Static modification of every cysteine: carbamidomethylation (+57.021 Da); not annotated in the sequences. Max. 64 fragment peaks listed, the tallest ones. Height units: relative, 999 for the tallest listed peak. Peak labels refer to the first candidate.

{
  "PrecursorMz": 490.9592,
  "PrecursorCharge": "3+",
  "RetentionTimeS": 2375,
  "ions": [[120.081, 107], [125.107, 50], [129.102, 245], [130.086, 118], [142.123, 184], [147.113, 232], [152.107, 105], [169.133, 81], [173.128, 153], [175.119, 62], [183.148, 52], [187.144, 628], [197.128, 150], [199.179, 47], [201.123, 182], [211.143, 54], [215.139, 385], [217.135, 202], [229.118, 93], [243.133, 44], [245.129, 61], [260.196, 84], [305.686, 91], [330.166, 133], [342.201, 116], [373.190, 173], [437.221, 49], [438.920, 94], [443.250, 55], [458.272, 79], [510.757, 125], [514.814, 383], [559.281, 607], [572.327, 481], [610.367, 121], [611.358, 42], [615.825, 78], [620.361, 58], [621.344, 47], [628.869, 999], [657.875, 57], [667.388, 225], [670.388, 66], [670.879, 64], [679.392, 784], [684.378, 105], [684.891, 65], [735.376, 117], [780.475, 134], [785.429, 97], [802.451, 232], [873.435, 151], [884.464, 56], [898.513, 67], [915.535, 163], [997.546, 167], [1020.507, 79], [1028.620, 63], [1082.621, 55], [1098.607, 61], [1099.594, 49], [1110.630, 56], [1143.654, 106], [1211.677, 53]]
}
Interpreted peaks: 147.113: y1 +K; 260.196: y2 +L; 802.451: y7; 915.535: y8 +I; 458.272: y8^2; 1028.620: y9 +L; 514.814: y9^2; 1143.654: y10 +D; 572.327: y10^2; 628.869: y11^2 +L; 679.392: y12^2 +T; 215.139: b2 +LT; 443.250: b4 +LD; 1211.677: b11; 129.102: y1-H2O; 130.086: y1-NH3; 785.429: y7-NH3; 898.513: y8-NH3; 620.361: y11-NH3^2; 670.388: y12-H2O^2; 670.879: y12-NH3^2; 197.128: b2-H2O; 187.144: a2; 201.123: int LD-CO; 229.118: int LD; 330.166: int TLD; 342.201: int LDL
Peptide call: LTLDLIARNSNLK - confident
Mods: none
Mass error: -0.5 ppm
Explained intensity: 60%
Precursor neutral mass: 1469.856 Da

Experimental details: Conditions of this sample: run type: standard. Fragmentation method: HCD. Source: synthetic peptides.